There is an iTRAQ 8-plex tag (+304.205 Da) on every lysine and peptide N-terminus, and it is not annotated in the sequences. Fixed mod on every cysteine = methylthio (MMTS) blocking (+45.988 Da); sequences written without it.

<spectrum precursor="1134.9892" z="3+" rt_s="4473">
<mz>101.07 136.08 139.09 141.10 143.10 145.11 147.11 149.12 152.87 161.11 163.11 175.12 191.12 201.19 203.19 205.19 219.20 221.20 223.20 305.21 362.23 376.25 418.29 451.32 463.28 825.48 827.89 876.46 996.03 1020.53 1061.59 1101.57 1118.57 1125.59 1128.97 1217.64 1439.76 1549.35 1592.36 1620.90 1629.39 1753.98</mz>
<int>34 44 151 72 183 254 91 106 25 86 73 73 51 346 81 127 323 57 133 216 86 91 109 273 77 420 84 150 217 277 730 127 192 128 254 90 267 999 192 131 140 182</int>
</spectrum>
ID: GTHFEIEVKPEDTISEVKK, probability 90%
PTMs: only the fixed ones | Calculated monoisotopic mass: 3401.9481 Da | Share of listed intensity explained: 28% | Bond coverage: 8 of 18 | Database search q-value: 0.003 | From protein: Ubiquitin receptor RAD23 (Lalb_Chr21g0308981, A0A6A4NF66) | Order not fixed by the main ion series: H3-E5, I6-E7, P10-D12, T13-K18
Labelled peaks: 825.48 -> b9++; 451.32 -> y1+; 1128.97 -> parent-H2O+++; 996.03 -> b12++; 305.21 -> whole tag; 1118.57 -> b7+; 1753.98 -> y10+; 876.46 -> b5+; 1217.64 -> b8+; 362.23 -> b1+; 463.28 -> b2+

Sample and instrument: Organisms in this study: Lupinus albus and Lupinus mutabilis. Axes ground in liquid nitrogen, Tris buffer extraction, TCA/acetone precipitation, FASP digestion, iTRAQ 8plex labelling, pooled, high-pH reversed-phase fractionation (25 fractions), LC-MS/MS on Q Exactive. Conditions of this sample: material: embryonic axes; time: 96 h in vitro culture; medium: Heller medium. Proteins were proteolysed with trypsin. Acquisition was done on Q Exactive.